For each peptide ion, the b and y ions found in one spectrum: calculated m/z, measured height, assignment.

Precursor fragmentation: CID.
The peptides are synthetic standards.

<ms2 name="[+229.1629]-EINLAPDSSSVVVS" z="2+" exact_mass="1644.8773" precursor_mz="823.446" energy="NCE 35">
<MZ>304.187 472.297 586.340 664.351 699.424 770.461 779.378 876.431 947.468 982.541 1069.573 1156.605 1342.705</MZ>
<I>1.0 2.0 1.0 2.0 8.0 100.0 1.0 15.0 4.0 1.0 1.0 1.0 7.0</I>
<annotation>"y3" "b2" "b3" "y7" "b4" "b5" "y8" "y9" "y10" "b7" "b8" "b9" "b11"</annotation>
</ms2>

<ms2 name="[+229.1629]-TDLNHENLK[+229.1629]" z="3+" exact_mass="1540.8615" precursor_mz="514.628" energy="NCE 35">
<MZ>376.276 405.719 435.256 446.245 470.240 489.360 492.277 527.262 548.819 559.329 583.804 603.403 673.372 732.445 810.431</MZ>
<I>38.0 34.0 19.0 32.0 100.0 27.0 10.0 38.0 27.0 2.0 20.0 80.0 35.0 21.0 6.0</I>
<annotation>"y1" "b5²⁺" "y5²⁺" "b2" "b6²⁺" "y2" "y6²⁺" "b7²⁺" "y7²⁺" "b3" "b8²⁺" "y3" "b4" "y4" "b5"</annotation>
</ms2>

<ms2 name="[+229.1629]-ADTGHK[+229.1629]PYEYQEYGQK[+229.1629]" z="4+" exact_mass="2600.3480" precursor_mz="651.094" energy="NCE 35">
<MZ>252.671 281.182 356.185 356.878 362.713 376.276 416.234 427.234 443.584 486.598 491.264 504.334 534.814 540.952 561.356 572.795 574.303 583.340 583.638 626.653 631.005 664.872 676.691 681.007 700.014 724.419 729.393 742.700 767.375 810.925 853.462 874.954 939.475 1021.007 1049.518 1144.584</MZ>
<I>1.0 1.0 2.0 1.0 4.0 17.0 5.0 1.0 1.0 7.0 2.0 13.0 18.0 8.0 36.0 2.0 6.0 2.0 36.0 100.0 7.0 2.0 1.0 77.0 36.0 18.0 8.0 31.0 7.0 5.0 7.0 6.0 22.0 5.0 3.0 1.0</I>
<annotation>"y2²⁺" "y3²⁺" "b5²⁺" "b6³⁺" "y4²⁺" "y1" "b2" "y5²⁺" "b8³⁺" "b9³⁺" "y6²⁺" "y2" "b6²⁺" "b10³⁺" "y3" "y7²⁺" "b4" "b7²⁺" "b11³⁺" "b12³⁺" "y11³⁺" "b8²⁺" "y12³⁺" "b13³⁺" "b14³⁺" "y4" "b9²⁺" "b15³⁺" "y10²⁺" "b10²⁺" "y5" "b11²⁺" "b12²⁺" "b13²⁺" "b14²⁺" "y7"</annotation>
</ms2>

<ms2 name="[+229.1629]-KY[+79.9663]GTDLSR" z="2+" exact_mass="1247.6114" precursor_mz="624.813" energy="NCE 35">
<MZ>175.119 245.635 262.151 358.265 375.235 437.699 490.262 494.241 537.757 591.310 601.295 648.331 658.316 759.364 874.391 891.361 987.475 1074.507</MZ>
<I>1.0 3.0 6.0 6.0 82.0 2.0 6.0 3.0 5.0 4.0 13.0 4.0 2.0 4.0 100.0 1.0 15.0 9.0</I>
<annotation>"y1" "y4²⁺" "y2" "b1" "y3" "b5²⁺" "y4" "b6²⁺" "b7²⁺" "y5" "b2" "y6" "b3" "b4" "b5" "y7" "b6" "b7"</annotation>
</ms2>

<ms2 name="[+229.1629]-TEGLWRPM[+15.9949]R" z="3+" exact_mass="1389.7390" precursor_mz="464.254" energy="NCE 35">
<MZ>419.207 486.777 517.282 608.821 630.366</MZ>
<I>50.0 50.0 50.0 100.0 100.0</I>
<annotation>"y3" "b6²⁺" "b3" "b8²⁺" "b4"</annotation>
</ms2>

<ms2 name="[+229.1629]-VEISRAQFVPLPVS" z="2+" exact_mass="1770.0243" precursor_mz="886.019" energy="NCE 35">
<MZ>302.171 329.239 415.255 458.281 507.301 512.308 557.324 571.365 580.835 611.376 630.369 657.382 658.397 678.896 721.904 735.438 758.445 783.964 814.498 833.498 957.540 1013.594 1113.641 1160.662 1200.674 1259.731 1313.758 1442.800 1469.868</MZ>
<I>14.0 3.0 2.0 7.0 3.0 11.0 6.0 3.0 12.0 4.0 40.0 6.0 4.0 44.0 16.0 100.0 1.0 19.0 5.0 63.0 4.0 6.0 2.0 12.0 7.0 66.0 6.0 9.0 30.0</I>
<annotation>"y3" "b1" "y4" "b2" "b7²⁺" "y5" "y10²⁺" "b3" "b8²⁺" "y6" "b9²⁺" "y12²⁺" "b4" "b10²⁺" "y13²⁺" "b11²⁺" "y7" "b12²⁺" "b5" "b13²⁺" "y9" "b7" "y10" "b8" "y11" "b9" "y12" "y13" "b11"</annotation>
</ms2>

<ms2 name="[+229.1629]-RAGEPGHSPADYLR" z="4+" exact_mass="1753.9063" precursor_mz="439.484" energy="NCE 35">
<MZ>175.119 229.158 257.669 283.650 288.203 312.173 322.190 341.184 367.695 370.716 371.521 373.535 386.271 397.214 399.227 411.211 414.535 433.542 451.266 457.308 467.756 479.741 489.911 508.251 511.272 514.330 527.605 556.778 559.799 566.293 595.317 637.330 643.372 652.831 734.383 797.447 821.415</MZ>
<I>7.0 2.0 1.0 2.0 3.0 19.0 24.0 55.0 100.0 3.0 2.0 6.0 1.0 13.0 16.0 32.0 5.0 7.0 24.0 4.0 50.0 15.0 9.0 1.0 71.0 3.0 9.0 5.0 2.0 19.0 2.0 16.0 5.0 2.0 25.0 1.0 2.0</I>
<annotation>"y1" "b2²⁺" "b3²⁺" "y4²⁺" "y2" "b7³⁺" "b4²⁺" "b8³⁺" "y6²⁺" "b5²⁺" "y10³⁺" "b9³⁺" "b1" "b10³⁺" "b6²⁺" "y7²⁺" "y11³⁺" "y12³⁺" "y3" "b2" "b7²⁺" "y8²⁺" "b12³⁺" "y9²⁺" "b8²⁺" "b3" "b13³⁺" "y10²⁺" "b9²⁺" "y4" "b10²⁺" "y5" "b4" "b11²⁺" "y6" "b6" "y7"</annotation>
</ms2>

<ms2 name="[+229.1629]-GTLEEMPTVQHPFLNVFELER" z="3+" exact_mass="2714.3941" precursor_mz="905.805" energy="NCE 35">
<MZ>417.246 501.323 546.288 630.366 632.340 693.357 700.870 726.871 759.409 775.398 792.425 848.932 890.449 913.483 962.495 979.004 1012.030 1019.552 1043.525 1085.564 1088.550 1150.085 1164.588 1166.620 1187.618 1206.627 1263.673 1271.148 1315.677 1400.732 1452.735 1528.791</MZ>
<I>3.0 2.0 2.0 7.0 6.0 9.0 6.0 21.0 21.0 2.0 3.0 5.0 38.0 1.0 6.0 7.0 6.0 7.0 2.0 2.0 8.0 8.0 2.0 7.0 11.0 2.0 100.0 5.0 33.0 11.0 6.0 4.0</I>
<annotation>"y3" "b3" "y4" "b4" "y10²⁺" "y5" "y11²⁺" "b11²⁺" "b5" "b12²⁺" "y6" "b13²⁺" "b6" "y15²⁺" "b15²⁺" "y16²⁺" "b16²⁺" "y8" "y17²⁺" "b17²⁺" "b8" "b18²⁺" "y19²⁺" "y9" "b9" "b19²⁺" "y10" "b20²⁺" "b10" "y11" "b11" "y12"</annotation>
</ms2>

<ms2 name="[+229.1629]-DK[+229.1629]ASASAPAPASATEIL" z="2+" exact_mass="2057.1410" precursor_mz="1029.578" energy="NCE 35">
<MZ>345.197 593.845 629.364 677.890 702.455 713.409 756.925 773.492 792.443 801.435 842.967 860.524 907.488 931.561 964.030 969.525 1018.593 1089.630 1186.683 1257.720 1425.810 1512.842 1583.879 1713.958</MZ>
<I>3.0 2.0 8.0 2.0 2.0 13.0 11.0 3.0 16.0 11.0 19.0 2.0 100.0 6.0 82.0 13.0 3.0 33.0 2.0 37.0 5.0 1.0 2.0 2.0</I>
<annotation>"b1" "b8²⁺" "b9²⁺" "b10²⁺" "b2" "b11²⁺" "b12²⁺" "b3" "b13²⁺" "y8" "b14²⁺" "b4" "b15²⁺" "b5" "b16²⁺" "y10" "b6" "b7" "b8" "b9" "b11" "b12" "b13" "y16"</annotation>
</ms2>

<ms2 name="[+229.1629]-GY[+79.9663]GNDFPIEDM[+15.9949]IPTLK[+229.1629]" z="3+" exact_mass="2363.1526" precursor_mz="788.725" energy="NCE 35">
<MZ>344.234 376.276 400.776 474.293 489.360 530.221 531.807 587.243 590.407 596.328 652.870 687.460 701.286 774.931 800.544 816.313 832.444 917.977 947.580 963.381 1039.491 1060.434 1062.607 1173.518 1191.649 1302.561 1401.786 1417.587 1564.623 1677.707</MZ>
<I>14.0 34.0 2.0 3.0 6.0 2.0 2.0 4.0 4.0 4.0 2.0 100.0 17.0 7.0 4.0 7.0 2.0 1.0 2.0 50.0 1.0 1.0 3.0 16.0 2.0 5.0 1.0 3.0 1.0 8.0</I>
<annotation>"y4²⁺" "y1" "y5²⁺" "y6²⁺" "y2" "b2" "y7²⁺" "b3" "y3" "y8²⁺" "y9²⁺" "y4" "b4" "y11²⁺" "y5" "b5" "y12²⁺" "y14²⁺" "y6" "b6" "y15²⁺" "b7" "y7" "b8" "y8" "b9" "y10" "b10" "b11" "b12"</annotation>
</ms2>

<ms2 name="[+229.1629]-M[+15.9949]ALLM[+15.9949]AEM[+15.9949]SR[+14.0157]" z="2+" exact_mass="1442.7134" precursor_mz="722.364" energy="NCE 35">
<MZ>276.167 312.145 377.206 385.662 423.202 442.204 448.243 498.746 534.265 552.245 561.327 623.282 674.411 770.317 821.446 883.401 892.483 996.485 1021.526 1067.522 1168.561 1255.593</MZ>
<I>7.0 3.0 64.0 5.0 67.0 3.0 42.0 13.0 7.0 20.0 78.0 100.0 95.0 44.0 61.0 63.0 31.0 36.0 97.0 76.0 16.0 27.0</I>
<annotation>"y2" "y5²⁺" "b1" "y6²⁺" "y3" "y7²⁺" "b2" "y8²⁺" "y9²⁺" "y4" "b3" "y5" "b4" "y6" "b5" "y7" "b6" "y8" "b7" "y9" "b8" "b9"</annotation>
</ms2>

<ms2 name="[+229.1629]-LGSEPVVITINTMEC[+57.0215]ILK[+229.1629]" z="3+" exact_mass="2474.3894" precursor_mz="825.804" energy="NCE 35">
<MZ>343.254 376.276 446.262 487.308 489.360 562.306 602.444 616.350 619.328 713.403 726.394 762.474 782.936 812.472 832.470 882.004 891.517 911.540 930.530 995.052 1022.558 1024.624 1038.568 1067.078 1123.605 1125.672 1237.648 1238.756 1350.732 1352.799 1451.780 1453.846 1584.887 1713.929</MZ>
<I>6.1 100.0 3.1 2.0 44.9 4.1 16.3 8.2 2.0 15.3 14.3 30.6 32.7 13.3 2.0 3.1 33.7 21.4 5.1 9.2 10.2 31.6 2.0 1.0 7.1 7.1 10.2 20.4 2.0 5.1 1.0 3.1 4.1 3.1</I>
<annotation>"b1" "y1" "y5²⁺" "b3" "y2" "y7²⁺" "y3" "b4" "y8²⁺" "b5" "y10²⁺" "y4" "y11²⁺" "b6" "y12²⁺" "y13²⁺" "y5" "b7" "y14²⁺" "y15²⁺" "y6" "b8" "y16²⁺" "y17²⁺" "y7" "b9" "y8" "b10" "y9" "b11" "y10" "b12" "b13" "b14"</annotation>
</ms2>

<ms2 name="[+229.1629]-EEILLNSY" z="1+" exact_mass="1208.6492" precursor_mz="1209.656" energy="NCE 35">
<MZ>359.213 488.255 601.339 714.424 827.508 941.551 1028.583</MZ>
<I>5.0 46.0 62.0 100.0 91.0 73.0 44.0</I>
<annotation>"b1" "b2" "b3" "b4" "b5" "b6" "b7"</annotation>
</ms2>

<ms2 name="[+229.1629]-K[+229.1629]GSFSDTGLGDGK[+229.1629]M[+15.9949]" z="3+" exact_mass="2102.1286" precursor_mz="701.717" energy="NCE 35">
<MZ>439.779 540.808 569.784 580.333 587.428 591.332 619.843 676.385 752.381 762.409 790.920 922.487 965.582 1023.534</MZ>
<I>5.6 83.3 5.6 22.2 5.6 22.2 33.3 55.6 22.2 100.0 5.6 5.6 5.6 16.7</I>
<annotation>"b4²⁺" "b6²⁺" "y9²⁺" "y3" "b1" "b7²⁺" "b8²⁺" "b9²⁺" "y5" "b11²⁺" "b12²⁺" "y7" "b5" "y8"</annotation>
</ms2>